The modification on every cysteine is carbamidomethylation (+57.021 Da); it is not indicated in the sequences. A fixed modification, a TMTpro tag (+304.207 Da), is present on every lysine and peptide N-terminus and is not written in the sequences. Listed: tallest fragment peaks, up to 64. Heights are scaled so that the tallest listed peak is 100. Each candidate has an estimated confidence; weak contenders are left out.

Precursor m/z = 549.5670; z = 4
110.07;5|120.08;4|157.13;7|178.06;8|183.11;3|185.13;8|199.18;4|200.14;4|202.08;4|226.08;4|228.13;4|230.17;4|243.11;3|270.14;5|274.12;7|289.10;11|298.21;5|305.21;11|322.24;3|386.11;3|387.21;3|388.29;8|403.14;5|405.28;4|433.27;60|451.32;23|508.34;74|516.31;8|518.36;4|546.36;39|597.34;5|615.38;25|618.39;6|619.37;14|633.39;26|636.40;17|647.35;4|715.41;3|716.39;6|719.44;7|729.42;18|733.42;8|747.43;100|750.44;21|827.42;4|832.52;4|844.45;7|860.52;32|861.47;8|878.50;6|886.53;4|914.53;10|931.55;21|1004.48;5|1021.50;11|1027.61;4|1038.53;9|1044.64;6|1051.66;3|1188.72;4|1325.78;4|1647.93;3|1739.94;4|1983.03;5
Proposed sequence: QLSNLALLCQNQGK, 99%
Modifications: only the fixed ones; Molecular formula: C82[13C]14H165N23[15N]4O28S; Error: -0.0 ppm; Matched intensity: 84%; Backbone bonds with an ion: 13 of 13; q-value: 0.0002; Protein match: Kinesin light chain (Klc2, A0A8I5Y868); Protein positions: 396-409; Protein's organism: Rattus norvegicus; Neutral mass: 2194.239 Da; Stretches of unproven order: none
Annotation: 747.43 is b4 | 508.34 is y2 | 433.27 is b1 | 546.36 is b2 | 860.52 is b5 | 633.39 is b3 | 615.38 is b3-H2O | 451.32 is y1 | 931.55 is b6 | 750.44 is y4 | 729.42 is b4-H2O | 636.40 is y3 | 619.37 is y3-NH3 | 289.10 is internal CQ | 305.21 is cleaved tag | 1021.50 is y6-NH3 | 914.53 is b6-NH3 | 1038.53 is y6 | 733.42 is y4-NH3 | 185.13 is internal LA | 861.47 is y5-NH3 | 719.44 is a4 | 157.13 is internal LA-CO | 274.12 is internal LC | 1044.64 is b7 | 878.50 is y5 | 618.39 is y3-H2O | 403.14 is internal CQN | 298.21 is internal LAL | 202.08 is internal SN | 518.36 is a2 | 1027.61 is b7-NH3 | 200.14 is internal NL-CO | 228.13 is internal NL | 832.52 is a5 | 405.28 is a1 | 387.21 is internal LLC | 243.11 is internal QN

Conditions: Sample organism: Rattus norvegicus. Recorded for this sample: material: hippocampus; time: aged (70 weeks old at start); tmt mix: ethanol gavage and water gavage rats; fraction: 16. The digest was prepared with trypsin. Instrument of acquisition: Q Exactive HF.